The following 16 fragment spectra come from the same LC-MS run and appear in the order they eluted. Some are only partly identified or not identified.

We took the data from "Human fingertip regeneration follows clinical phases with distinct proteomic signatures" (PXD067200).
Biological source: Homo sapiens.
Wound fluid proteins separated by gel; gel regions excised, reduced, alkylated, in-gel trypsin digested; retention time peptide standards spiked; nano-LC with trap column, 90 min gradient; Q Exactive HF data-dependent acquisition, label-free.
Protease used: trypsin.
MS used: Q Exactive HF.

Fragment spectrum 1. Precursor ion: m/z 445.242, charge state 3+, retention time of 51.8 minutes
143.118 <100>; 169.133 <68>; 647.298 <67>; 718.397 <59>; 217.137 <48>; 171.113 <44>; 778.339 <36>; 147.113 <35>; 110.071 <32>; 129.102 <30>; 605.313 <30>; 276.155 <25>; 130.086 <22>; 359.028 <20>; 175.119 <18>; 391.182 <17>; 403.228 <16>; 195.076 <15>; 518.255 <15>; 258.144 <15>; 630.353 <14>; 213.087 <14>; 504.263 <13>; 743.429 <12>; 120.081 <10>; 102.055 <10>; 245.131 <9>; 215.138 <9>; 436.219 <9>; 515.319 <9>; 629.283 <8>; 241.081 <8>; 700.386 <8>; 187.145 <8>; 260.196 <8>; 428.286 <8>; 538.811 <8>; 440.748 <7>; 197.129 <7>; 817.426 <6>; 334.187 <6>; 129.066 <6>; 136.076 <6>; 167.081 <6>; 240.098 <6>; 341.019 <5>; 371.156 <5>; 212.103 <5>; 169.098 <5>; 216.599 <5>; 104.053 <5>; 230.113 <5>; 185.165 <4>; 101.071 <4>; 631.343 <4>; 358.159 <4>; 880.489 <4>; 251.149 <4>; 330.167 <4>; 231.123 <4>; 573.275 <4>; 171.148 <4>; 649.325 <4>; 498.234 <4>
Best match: QEPVHLDSPAIK, 99%
Interpreted peaks:
147.113: y1
260.196: y2
428.286: y4
515.319: y5
743.429: y7
880.489: y8
440.748: y8++
538.811: y10++
129.102: y1-H2O
130.086: y1-NH3
240.098: b2-H2O
241.081: b2-NH3
436.219: b4-H2O
573.275: b5-H2O
101.071: a1
230.113: a2
102.055: Imm-E
110.071: Imm-H

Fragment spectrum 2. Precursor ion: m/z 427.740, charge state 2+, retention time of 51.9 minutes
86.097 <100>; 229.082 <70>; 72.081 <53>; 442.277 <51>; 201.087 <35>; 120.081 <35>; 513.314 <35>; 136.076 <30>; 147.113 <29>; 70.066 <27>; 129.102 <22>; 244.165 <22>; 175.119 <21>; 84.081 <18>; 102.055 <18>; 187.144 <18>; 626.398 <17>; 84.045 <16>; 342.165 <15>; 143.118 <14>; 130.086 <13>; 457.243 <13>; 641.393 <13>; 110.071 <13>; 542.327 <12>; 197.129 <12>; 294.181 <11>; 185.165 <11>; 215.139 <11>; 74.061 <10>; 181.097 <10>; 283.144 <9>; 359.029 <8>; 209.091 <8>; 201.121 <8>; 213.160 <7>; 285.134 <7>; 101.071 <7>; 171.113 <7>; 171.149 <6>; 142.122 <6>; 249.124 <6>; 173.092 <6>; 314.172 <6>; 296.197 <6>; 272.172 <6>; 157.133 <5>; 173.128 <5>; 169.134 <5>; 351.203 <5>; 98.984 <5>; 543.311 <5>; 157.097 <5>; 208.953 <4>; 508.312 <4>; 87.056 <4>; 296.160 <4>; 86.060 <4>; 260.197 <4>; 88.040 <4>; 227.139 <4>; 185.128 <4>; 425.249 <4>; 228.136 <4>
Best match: [Delta:H(2)C(2)]-SDIAPVAR, 80%
Interpreted peaks:
175.119: y1
442.277: y4
513.314: y5
626.398: y6
229.082: b2
342.165: b3
425.249: y4-NH3
86.060: a1
201.087: a2
314.172: a3
143.118: int VA-CO
157.133: int IA-CO
169.134: int PV-CO
171.113: int VA
185.128: int IA
197.129: int PV
70.066: Imm-P
72.081: Imm-V
86.097: Imm-L/I
88.040: Imm-D

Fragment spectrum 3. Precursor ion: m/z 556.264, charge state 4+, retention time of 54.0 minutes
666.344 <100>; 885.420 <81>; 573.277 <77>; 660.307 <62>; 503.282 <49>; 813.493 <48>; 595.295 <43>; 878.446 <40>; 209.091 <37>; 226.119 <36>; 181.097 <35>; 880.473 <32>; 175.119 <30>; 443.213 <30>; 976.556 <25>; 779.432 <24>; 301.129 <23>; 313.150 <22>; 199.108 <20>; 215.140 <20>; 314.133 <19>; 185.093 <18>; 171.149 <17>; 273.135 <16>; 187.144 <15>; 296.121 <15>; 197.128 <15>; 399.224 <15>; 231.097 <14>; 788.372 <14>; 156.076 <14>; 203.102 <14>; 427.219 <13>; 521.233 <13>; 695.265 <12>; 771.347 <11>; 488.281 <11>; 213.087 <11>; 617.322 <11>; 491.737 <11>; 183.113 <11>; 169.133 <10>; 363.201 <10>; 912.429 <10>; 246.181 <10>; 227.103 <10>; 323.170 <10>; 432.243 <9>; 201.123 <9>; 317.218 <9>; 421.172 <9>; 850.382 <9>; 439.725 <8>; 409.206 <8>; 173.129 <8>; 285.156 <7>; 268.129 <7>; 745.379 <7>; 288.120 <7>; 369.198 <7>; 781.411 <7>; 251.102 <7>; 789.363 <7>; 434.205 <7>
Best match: none found

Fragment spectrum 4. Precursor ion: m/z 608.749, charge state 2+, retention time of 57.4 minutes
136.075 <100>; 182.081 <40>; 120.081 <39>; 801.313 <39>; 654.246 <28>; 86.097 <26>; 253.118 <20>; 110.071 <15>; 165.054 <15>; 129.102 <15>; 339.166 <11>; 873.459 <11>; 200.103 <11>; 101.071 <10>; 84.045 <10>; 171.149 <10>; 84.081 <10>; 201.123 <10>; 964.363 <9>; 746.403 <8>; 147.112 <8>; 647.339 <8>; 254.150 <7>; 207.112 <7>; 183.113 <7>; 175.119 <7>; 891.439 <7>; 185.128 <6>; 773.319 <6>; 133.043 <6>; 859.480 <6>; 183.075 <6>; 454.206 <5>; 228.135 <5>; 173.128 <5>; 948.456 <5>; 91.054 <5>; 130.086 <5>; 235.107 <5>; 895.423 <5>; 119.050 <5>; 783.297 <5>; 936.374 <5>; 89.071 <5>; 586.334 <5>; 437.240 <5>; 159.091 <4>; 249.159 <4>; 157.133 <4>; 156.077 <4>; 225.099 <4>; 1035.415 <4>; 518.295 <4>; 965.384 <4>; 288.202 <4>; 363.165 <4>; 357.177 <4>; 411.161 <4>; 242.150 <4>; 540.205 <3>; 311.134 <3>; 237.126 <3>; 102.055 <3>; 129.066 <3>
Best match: HSGEENFYAY, 99%
Interpreted peaks:
182.081: y1
253.118: y2
225.099: b2
411.161: b4
540.205: b5
654.246: b6
801.313: b7
1035.415: b9
235.107: y2-H2O
783.297: b7-H2O
773.319: a7
84.045: Imm-E-H2O
102.055: Imm-E
110.071: Imm-H
120.081: Imm-F
136.075: Imm-Y

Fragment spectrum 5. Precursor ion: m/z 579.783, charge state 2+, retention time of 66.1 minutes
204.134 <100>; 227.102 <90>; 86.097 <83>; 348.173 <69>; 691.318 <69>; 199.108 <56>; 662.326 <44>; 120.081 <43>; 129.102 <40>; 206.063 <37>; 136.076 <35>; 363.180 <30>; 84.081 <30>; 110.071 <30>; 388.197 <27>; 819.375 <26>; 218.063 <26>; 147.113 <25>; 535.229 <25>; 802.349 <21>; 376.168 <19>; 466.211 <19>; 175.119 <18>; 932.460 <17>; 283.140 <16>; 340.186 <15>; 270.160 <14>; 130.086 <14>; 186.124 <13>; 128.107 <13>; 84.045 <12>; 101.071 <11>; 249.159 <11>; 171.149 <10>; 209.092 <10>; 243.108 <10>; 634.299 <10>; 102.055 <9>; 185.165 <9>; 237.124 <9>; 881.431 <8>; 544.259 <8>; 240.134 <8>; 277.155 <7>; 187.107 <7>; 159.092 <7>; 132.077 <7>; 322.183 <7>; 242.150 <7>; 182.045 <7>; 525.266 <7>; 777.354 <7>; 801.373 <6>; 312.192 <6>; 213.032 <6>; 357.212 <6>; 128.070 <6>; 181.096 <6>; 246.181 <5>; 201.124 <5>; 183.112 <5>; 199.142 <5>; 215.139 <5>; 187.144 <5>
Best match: [Delta:H(2)C(2)]-EALQGVGDMGR, 85%
Interpreted peaks:
175.119: y1
363.180: y3
535.229: y5
634.299: y6
691.318: y7
819.375: y8
932.460: y9
227.102: b2
340.186: b3
525.266: b5
801.373: y8-H2O
802.349: y8-NH3
209.092: b2-H2O
128.070: a1
199.108: a2
312.192: a3
84.045: Imm-E-H2O
86.097: Imm-L/I
101.071: Imm-Q
102.055: Imm-E

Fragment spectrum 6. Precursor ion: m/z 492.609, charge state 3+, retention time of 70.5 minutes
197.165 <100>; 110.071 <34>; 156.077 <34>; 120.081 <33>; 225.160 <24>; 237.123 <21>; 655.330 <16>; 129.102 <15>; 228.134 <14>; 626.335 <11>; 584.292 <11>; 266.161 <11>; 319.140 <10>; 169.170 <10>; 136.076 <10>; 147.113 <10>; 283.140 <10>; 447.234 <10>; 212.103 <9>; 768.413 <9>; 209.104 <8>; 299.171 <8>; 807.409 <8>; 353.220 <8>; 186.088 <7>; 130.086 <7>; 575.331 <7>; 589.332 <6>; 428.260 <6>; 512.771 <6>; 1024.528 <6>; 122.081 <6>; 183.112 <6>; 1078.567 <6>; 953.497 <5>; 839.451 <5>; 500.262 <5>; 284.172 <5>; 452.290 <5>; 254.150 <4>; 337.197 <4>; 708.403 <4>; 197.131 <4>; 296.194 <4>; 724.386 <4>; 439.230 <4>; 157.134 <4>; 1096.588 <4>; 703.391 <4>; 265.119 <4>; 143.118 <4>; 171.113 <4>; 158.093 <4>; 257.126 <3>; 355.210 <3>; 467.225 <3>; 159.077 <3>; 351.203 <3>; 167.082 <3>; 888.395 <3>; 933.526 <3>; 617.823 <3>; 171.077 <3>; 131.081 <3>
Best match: [Delta:H(2)C(2)]-VVAGVANALAHKYH, 85%
Interpreted peaks:
156.077: y1
319.140: y2
447.234: y3
584.292: y4
655.330: y5
768.413: y6
839.451: y7
953.497: y8
1024.528: y9
512.771: y9++
626.335: y12++
225.160: b2
296.194: b3
353.220: b4
452.290: b5
708.403: b8
617.823: y12-NH3++
197.165: a2
143.118: int VA-CO
158.093: int AN-CO
171.113: int VA
186.088: int AN
209.104: int AH
228.134: int VAG
257.126: int ANA
266.161: int HK
299.171: int NAL
337.197: int AHK
500.262: int AHKY
110.071: Imm-H
136.076: Imm-Y

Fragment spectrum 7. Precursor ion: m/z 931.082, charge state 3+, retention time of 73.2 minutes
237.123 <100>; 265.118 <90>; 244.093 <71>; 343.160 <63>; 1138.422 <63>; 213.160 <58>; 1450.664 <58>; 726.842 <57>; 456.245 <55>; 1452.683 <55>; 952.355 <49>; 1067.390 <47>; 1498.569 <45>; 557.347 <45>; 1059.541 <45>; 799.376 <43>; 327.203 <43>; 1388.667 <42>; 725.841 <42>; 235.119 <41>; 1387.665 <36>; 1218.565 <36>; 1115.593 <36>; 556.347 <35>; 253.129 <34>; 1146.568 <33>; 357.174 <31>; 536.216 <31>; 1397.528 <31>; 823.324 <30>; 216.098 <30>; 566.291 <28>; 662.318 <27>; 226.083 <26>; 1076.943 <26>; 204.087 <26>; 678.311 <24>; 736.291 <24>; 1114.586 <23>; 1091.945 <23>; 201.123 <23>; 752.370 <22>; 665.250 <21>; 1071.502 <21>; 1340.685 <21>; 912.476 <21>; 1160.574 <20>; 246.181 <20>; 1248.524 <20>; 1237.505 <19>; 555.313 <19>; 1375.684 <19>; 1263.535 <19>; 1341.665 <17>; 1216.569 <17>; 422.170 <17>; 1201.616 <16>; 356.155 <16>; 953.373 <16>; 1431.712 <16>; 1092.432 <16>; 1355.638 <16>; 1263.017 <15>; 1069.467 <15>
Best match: DLSQTQC[Carbamidomethyl]QMKEM[Oxidation]EQKYQN[Deamidated]EQVK via the M+1 peak, 15%; DAGSSSHGDDQPASREDTWSSRTPSR via the M+2 peak, 5%; DLSQTQC[Carbamidomethyl]QMKEM[Oxidation]EQKYQNEQ[Deamidated]VK via the M+1 peak, 5%; DLSQTQC[Carbamidomethyl]QMKEM[Oxidation]EQ[Deamidated]KYQNEQVK via the M+1 peak, 5%
Interpreted peaks (top candidate):
246.181: y2
1092.432: b9
201.123: a2

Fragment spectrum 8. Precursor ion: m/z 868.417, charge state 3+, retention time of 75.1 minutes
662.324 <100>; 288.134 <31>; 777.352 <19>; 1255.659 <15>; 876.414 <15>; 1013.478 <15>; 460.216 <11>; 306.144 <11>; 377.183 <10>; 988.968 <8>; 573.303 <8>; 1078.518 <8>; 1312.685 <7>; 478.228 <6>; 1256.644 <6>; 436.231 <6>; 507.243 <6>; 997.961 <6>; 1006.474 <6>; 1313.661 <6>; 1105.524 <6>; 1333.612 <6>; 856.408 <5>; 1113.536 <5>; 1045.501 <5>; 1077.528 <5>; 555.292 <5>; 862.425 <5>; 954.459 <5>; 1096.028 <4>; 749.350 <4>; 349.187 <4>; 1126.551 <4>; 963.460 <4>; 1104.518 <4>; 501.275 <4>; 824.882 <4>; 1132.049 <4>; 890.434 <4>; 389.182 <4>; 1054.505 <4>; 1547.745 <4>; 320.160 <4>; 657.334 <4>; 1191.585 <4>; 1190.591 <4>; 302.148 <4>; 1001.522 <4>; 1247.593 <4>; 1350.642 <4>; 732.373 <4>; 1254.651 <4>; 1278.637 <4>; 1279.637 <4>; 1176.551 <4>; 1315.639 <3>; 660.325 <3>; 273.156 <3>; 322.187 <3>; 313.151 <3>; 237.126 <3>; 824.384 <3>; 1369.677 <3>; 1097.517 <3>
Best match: no peptide assigned

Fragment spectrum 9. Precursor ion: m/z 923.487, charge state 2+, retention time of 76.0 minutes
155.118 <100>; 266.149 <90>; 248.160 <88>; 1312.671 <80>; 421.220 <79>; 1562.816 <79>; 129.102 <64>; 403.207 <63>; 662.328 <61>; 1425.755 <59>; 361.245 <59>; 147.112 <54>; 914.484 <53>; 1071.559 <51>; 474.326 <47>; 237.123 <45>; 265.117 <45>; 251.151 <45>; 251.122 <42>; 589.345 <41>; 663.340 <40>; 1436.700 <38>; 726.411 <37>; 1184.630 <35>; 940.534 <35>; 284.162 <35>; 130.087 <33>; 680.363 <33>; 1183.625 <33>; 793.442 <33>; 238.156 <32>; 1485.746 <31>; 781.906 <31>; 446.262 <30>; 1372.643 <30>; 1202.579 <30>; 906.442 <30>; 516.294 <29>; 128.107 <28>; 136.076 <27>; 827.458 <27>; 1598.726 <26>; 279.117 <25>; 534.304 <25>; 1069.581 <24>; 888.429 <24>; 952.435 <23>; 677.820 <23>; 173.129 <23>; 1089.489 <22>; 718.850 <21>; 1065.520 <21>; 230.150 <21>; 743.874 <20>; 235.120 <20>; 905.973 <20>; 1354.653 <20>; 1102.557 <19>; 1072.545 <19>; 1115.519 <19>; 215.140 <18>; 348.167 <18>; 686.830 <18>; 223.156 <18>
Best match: [Acetyl]-LQHLENELTHDIITK, 80%
Interpreted peaks:
147.112: y1
248.160: y2
361.245: y3
474.326: y4
589.345: y5
726.411: y6
827.458: y7
940.534: y8
1069.581: y9
1183.625: y10
1312.671: y11
1425.755: y12
1562.816: y13
781.906: y13++
284.162: b2
421.220: b3
534.304: b4
663.340: b5
906.442: b7
1372.643: b11
686.830: b11++
1485.746: b12
129.102: y1-H2O
130.087: y1-NH3
230.150: y2-H2O
266.149: b2-H2O
403.207: b3-H2O
516.294: b4-H2O
888.429: b7-H2O
1102.557: b9-H2O
1354.653: b11-H2O
677.820: b11-H2O++
128.107: a1
914.484: parent-H2O++
215.140: int LT
223.156: int HL-CO
251.151: int HL
1184.630: y10 M+1

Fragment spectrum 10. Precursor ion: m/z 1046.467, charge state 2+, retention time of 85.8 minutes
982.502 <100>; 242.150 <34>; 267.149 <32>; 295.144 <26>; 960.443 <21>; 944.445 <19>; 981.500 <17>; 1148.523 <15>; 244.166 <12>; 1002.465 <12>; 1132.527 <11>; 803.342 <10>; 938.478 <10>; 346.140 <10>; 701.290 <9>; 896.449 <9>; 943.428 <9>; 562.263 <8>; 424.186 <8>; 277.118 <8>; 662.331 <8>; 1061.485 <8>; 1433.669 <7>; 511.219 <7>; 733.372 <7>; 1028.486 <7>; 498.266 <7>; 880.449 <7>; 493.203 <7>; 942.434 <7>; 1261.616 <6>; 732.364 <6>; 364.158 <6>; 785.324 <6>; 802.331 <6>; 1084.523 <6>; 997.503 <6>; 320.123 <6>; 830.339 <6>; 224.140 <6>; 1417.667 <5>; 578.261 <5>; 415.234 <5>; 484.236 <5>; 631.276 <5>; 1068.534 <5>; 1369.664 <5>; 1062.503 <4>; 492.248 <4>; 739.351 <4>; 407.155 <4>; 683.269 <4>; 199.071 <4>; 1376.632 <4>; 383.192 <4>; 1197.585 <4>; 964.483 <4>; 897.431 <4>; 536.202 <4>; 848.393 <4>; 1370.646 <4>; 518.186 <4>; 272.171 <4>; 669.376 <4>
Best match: no peptide assigned

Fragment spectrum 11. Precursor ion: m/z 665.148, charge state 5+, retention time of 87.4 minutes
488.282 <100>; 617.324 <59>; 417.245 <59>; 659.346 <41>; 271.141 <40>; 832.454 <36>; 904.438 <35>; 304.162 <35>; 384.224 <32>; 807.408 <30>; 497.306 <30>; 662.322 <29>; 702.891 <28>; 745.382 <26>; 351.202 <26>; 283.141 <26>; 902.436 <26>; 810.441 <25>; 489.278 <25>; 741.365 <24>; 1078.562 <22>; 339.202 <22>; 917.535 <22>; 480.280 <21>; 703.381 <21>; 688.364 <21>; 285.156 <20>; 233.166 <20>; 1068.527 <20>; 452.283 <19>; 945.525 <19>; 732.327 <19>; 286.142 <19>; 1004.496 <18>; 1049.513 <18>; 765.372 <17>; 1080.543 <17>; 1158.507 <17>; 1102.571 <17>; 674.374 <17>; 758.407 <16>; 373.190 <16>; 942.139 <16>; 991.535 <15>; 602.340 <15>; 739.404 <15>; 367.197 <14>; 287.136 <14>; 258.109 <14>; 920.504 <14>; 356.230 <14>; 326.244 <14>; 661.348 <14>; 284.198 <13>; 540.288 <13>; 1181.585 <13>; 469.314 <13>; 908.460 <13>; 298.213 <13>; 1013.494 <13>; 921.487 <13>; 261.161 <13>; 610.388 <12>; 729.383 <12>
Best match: GAAFLSITTIYAETGSGFVVPSASAKAGVEAMSK via the M+3 peak, 30%
Interpreted peaks:
283.141: y5++
920.504: y9
991.535: y10
1078.562: y11

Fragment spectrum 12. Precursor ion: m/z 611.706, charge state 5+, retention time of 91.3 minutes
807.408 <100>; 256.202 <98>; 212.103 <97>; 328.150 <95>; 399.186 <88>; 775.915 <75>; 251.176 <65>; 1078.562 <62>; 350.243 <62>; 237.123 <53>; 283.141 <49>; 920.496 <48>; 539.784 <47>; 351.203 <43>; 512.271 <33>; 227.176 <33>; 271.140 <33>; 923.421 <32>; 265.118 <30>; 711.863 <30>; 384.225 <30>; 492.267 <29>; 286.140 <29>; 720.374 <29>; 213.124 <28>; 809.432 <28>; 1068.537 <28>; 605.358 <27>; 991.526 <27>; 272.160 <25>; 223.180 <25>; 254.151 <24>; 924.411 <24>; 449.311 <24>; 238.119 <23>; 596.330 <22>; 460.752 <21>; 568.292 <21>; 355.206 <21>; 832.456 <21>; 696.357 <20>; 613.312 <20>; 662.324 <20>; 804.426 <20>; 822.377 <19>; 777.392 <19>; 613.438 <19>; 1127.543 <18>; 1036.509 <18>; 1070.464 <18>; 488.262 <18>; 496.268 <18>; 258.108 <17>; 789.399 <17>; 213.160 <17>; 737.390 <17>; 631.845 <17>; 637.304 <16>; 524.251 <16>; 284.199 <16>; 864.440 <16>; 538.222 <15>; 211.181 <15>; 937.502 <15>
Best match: [Acetyl]-VADALTNAVAHVDDM[Oxidation]PNALSALSDLHAHK, 80%; [Acetyl]-VADALTNAVAH[Oxidation]VDDMPNALSALSDLHAHK, 5%
Same sequence; the site is what is uncertain.
Interpreted peaks (top candidate):
355.206: y3
492.267: y4
605.358: y5
720.374: y6
807.408: y7
920.496: y8
460.752: y8++
991.526: y9
496.268: y9++
1078.562: y10
539.784: y10++
596.330: y11++
631.845: y12++
737.390: y14++
213.124: b2
328.150: b3
399.186: b4
512.271: b5
613.312: b6
789.399: y7-H2O
923.421: b18-H2O++
254.151: int ALS-H2O
258.108: int ADA
272.160: int ALS
283.141: int PNA

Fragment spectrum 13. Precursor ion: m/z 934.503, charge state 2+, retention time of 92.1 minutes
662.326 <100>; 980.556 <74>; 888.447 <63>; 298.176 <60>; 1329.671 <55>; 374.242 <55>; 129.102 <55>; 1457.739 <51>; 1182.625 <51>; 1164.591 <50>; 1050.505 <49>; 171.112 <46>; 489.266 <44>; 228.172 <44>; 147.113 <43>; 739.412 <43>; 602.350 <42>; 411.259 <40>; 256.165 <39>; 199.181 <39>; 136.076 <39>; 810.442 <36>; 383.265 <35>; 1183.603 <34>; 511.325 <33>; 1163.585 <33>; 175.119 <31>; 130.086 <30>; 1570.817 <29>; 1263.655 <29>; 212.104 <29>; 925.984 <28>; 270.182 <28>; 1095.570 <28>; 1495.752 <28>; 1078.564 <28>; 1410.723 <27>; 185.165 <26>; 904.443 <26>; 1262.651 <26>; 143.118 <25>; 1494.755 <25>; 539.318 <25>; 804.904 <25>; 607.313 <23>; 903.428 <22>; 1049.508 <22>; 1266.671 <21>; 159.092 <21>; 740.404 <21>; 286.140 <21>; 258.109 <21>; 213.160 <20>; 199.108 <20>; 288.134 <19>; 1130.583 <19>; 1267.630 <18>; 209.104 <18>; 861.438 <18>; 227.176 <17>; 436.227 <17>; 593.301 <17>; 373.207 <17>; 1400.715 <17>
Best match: none found

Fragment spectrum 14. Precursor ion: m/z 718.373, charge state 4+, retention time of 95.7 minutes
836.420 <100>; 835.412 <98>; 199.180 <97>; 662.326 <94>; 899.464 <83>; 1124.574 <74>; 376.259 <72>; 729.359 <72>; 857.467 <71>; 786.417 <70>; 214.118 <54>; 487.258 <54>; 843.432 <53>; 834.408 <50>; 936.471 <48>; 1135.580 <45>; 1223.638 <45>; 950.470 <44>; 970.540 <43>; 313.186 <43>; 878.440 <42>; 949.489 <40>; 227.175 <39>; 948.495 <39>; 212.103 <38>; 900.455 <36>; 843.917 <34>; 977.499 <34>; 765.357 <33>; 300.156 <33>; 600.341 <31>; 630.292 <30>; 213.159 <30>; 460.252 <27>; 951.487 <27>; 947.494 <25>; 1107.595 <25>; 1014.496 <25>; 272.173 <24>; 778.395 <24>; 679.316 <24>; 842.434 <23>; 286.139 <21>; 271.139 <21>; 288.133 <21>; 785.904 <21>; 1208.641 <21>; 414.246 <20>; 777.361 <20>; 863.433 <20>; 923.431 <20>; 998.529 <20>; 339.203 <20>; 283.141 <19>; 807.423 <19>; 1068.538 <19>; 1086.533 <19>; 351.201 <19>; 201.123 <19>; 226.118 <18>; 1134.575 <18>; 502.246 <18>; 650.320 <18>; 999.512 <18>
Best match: [Carbamyl]-KLGC[Carbamidomethyl]EVLGVSVDSQFTHLAWINTPR, 55%; K[Carbamyl]LGC[Carbamidomethyl]EVLGVSVDSQFTHLAWINTPR, 20%
Same sequence; the site is what is uncertain.
Interpreted peaks (top candidate):
272.173: y2
487.258: y4
600.341: y5
786.417: y6
857.467: y7
970.540: y8
1107.595: y9
1208.641: y10
785.904: y13++
936.471: y16++
1014.496: y18++
502.246: b4
843.432: b7
900.455: b8
999.512: b9
834.408: y14-H2O++
977.499: y17-NH3++
1068.538: b10-H2O

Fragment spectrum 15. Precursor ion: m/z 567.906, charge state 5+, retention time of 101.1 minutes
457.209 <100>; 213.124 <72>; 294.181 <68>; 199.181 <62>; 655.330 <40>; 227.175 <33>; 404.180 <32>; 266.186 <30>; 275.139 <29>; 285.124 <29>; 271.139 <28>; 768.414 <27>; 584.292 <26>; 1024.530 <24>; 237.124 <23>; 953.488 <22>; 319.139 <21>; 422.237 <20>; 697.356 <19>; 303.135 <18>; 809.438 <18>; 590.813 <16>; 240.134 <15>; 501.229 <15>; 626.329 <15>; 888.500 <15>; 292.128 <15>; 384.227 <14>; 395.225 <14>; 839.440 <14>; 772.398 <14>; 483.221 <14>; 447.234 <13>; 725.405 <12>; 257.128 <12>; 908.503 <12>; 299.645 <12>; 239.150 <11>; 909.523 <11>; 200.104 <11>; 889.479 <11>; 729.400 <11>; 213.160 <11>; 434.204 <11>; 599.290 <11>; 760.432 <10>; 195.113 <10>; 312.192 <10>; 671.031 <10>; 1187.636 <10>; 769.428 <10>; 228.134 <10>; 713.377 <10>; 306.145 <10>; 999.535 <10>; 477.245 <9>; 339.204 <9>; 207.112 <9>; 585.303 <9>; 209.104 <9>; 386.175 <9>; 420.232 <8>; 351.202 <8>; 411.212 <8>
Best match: [Delta:H(2)C(2)]-EFTPPVQAAYQKVVAGVANALAHKYH, 90%
Interpreted peaks:
319.139: y2
447.234: y3
584.292: y4
655.330: y5
768.414: y6
839.440: y7
420.232: y7++
953.488: y8
477.245: y8++
1024.530: y9
590.813: y11++
626.329: y12++
725.405: y14++
671.031: y19+++
303.135: b2
404.180: b3
501.229: b4
697.356: b6
285.124: b2-H2O
386.175: b3-H2O
483.221: b4-H2O
275.139: a2
228.134: int VAG
271.139: int QAA
294.181: int PPV
306.145: int AAY
395.225: int TPPV
422.237: int PPVQ
434.204: int QAAY

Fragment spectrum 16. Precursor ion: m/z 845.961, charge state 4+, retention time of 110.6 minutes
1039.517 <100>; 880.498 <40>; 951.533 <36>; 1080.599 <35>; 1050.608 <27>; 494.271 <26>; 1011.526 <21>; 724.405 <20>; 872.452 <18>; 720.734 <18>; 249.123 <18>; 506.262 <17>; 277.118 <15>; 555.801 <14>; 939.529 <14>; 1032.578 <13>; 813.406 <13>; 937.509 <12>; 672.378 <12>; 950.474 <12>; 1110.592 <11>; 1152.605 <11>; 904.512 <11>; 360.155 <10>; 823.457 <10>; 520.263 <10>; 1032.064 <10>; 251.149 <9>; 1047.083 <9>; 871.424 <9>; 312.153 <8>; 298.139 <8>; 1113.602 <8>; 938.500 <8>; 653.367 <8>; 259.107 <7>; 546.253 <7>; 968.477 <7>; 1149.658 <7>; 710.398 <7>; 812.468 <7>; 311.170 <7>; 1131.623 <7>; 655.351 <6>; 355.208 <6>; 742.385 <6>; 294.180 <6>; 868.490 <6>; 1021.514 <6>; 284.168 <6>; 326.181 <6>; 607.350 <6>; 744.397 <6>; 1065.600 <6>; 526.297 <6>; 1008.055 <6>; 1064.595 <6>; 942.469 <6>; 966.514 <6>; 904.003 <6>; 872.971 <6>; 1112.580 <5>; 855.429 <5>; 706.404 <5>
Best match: VDPVNFKLLSHC[Carbamidomethyl]LLVTLAAHLPAEFTPAVHA, 90%
Interpreted peaks:
326.181: y3
494.271: y5
742.385: y7
871.424: y8
942.469: y9
1039.517: y10
520.263: y10++
1152.605: y11
872.971: y17++
312.153: b3
868.490: b15++
1021.514: y10-H2O
298.139: int PAE
311.170: int PVN
546.253: int PAEFT